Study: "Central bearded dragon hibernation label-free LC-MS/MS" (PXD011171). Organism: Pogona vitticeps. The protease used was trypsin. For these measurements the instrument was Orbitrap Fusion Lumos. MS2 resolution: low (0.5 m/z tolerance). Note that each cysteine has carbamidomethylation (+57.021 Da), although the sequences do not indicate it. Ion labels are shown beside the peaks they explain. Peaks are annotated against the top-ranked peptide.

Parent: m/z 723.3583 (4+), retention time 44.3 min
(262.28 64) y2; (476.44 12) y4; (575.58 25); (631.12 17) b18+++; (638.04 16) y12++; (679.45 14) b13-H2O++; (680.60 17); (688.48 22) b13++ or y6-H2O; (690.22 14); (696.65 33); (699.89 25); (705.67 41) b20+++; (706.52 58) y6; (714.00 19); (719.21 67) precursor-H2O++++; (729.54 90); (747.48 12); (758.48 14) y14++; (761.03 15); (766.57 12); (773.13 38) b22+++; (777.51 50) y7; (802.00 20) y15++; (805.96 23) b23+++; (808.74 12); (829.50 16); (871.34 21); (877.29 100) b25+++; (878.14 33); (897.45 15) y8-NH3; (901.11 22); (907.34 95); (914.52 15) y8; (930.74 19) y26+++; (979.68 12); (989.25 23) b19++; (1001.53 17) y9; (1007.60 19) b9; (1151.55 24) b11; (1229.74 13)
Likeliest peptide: TASFSVREESGHSLKSSVSHAMVVDSR
Certainty: near certain
Mods: none
Elemental formula: C120H196N38O43S
Monoisotopic mass: 2889.4039 Da
Error: +0.1 ppm
Explained intensity: 59%
Neutral mass: 2889.404 Da